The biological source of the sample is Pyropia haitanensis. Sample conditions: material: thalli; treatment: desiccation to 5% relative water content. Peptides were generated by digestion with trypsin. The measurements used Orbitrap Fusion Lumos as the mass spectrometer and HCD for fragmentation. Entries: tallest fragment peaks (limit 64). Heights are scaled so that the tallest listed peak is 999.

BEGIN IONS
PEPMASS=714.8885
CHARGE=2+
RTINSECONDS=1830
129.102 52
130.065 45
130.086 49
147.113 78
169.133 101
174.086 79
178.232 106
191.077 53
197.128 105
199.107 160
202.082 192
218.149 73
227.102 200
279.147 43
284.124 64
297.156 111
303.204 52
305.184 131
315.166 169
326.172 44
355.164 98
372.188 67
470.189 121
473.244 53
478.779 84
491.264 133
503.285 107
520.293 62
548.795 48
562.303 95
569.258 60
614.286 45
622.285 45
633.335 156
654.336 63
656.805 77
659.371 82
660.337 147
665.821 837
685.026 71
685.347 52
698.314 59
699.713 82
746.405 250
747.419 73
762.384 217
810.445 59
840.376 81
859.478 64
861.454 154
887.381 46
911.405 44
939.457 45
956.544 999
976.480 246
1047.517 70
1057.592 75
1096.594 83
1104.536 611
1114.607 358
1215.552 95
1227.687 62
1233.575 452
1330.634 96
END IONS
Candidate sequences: {"NSLGTPISGVAEGVK": 0.99}
Molecular formula: C61H105N17O22
Matched intensity: 37%
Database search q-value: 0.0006
Protein: Allophycocyanin alpha chain (apcA, P59856)
Location: 117-131
Measured neutral mass: 1427.762 Da
Termini: one end was not made by the enzyme
Explained peaks:
  956.544 y(10)+
  1114.607 y(12)+
  746.405 y(8)+
  202.082 b(2)+
  315.166 b(3)+
  297.156 b(3)-H2O+
  503.285 y(5)+
  355.164 b(4)-NH3+
  478.779 y(10)++
  1096.594 y(12)-H2O+
  659.371 y(7)+
  174.086 a(2)+
  147.113 y(1)+
  1057.592 y(11)+
  372.188 b(4)+
  859.478 y(9)+
  520.293 y(11)-H2O++
  1227.687 y(13)+
  473.244 b(5)+
  129.102 y(1)-H2O+
  303.204 y(3)+
  130.086 y(1)-NH3+
  548.795 y(12)-H2O++